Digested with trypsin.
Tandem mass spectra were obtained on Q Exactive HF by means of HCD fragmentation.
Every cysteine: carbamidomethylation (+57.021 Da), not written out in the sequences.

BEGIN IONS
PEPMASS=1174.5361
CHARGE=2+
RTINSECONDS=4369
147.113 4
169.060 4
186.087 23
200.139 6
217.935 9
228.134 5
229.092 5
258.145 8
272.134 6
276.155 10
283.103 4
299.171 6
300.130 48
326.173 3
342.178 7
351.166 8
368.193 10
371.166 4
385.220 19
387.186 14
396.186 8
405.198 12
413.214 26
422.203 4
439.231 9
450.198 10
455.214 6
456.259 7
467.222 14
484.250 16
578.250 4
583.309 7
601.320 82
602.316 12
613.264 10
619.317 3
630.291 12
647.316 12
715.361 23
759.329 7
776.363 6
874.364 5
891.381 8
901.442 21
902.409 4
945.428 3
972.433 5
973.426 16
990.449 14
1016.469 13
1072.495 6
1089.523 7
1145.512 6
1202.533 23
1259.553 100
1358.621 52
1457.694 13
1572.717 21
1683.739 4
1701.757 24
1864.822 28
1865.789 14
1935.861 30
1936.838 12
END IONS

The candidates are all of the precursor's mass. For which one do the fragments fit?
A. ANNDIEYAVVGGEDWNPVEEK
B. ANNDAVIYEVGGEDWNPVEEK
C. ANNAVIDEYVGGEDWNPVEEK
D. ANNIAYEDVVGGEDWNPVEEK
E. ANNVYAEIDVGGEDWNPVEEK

The peptide is ANNIAYEDVVGGEDWNPVEEK (D).

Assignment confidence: 0.99
Fragment assignments: 147.113 [y1], 169.060 [b2-NH3], 186.087 [b2], 200.139 [internal-NI-CO], 228.134 [internal-NI], 229.092 [internal-NN], 258.145 [y2-H2O], 272.134 [a3], 276.155 [y2], 283.103 [b3-NH3], 299.171 [internal-NIA], 300.130 [b3], 326.173 [internal-PVE], 342.178 [internal-NNI], 385.220 [a4], 387.186 [y3-H2O], 396.186 [b4-NH3], 405.198 [y3], 413.214 [b4], 455.214 [internal-PVEE], 456.259 [a5], 467.222 [b5-NH3], 484.250 [b5], 583.309 [y5-H2O], 601.320 [y5], 619.317 [a6], 647.316 [b6], 715.361 [y6], 759.329 [b7-NH3], 776.363 [b7], 874.364 [b8-NH3], 891.381 [b8], 901.442 [y7], 972.433 [b9-H2O], 973.426 [b9-NH3], 990.449 [b9], 1016.469 [y8], 1072.495 [b10-NH3], 1089.523 [b10], 1145.512 [y9], 1202.533 [y10], 1259.553 [y11], 1358.621 [y12], 1457.694 [y13], 1572.717 [y14], 1683.739 [y15-H2O], 1701.757 [y15], 1864.822 [y16], 1935.861 [y17]